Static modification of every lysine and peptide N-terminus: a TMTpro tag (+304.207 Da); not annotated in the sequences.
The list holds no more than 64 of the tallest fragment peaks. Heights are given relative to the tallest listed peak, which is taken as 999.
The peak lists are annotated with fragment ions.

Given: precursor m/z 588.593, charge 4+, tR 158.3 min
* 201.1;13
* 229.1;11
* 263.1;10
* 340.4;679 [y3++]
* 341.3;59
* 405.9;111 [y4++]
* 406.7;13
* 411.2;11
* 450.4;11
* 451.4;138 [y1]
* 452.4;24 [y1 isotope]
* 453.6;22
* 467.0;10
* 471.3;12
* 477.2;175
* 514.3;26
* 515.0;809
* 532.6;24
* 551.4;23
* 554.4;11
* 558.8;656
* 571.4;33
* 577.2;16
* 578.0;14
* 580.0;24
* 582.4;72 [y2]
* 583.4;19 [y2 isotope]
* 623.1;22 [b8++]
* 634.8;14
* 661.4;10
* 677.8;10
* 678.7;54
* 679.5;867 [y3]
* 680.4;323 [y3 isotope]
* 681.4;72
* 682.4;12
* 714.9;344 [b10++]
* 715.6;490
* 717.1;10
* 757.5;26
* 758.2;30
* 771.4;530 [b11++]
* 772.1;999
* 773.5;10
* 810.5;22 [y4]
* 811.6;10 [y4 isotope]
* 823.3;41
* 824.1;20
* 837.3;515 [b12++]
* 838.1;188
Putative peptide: VHNLITDFLALMPMK (confidence 90%)
Mods: only the fixed ones
Calculated mass: 2350.3402 Da
Share of listed intensity explained: 48%
Protein match: Nuclear pore complex protein Nup205 (NUP205, Q92621)
Protein's organism: Homo sapiens
Stretches of unproven order: V1-F8, L9-A10

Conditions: Source organism: Homo sapiens. Sample conditions: strain: HEK293T; material: cultured cells; extract: AHA-labelled newly synthesized proteins, streptavidin enrichment. For digestion, trypsin was used. Spectra were recorded on Orbitrap Fusion Lumos using CID fragmentation. Fragment tolerance: 0.5 m/z.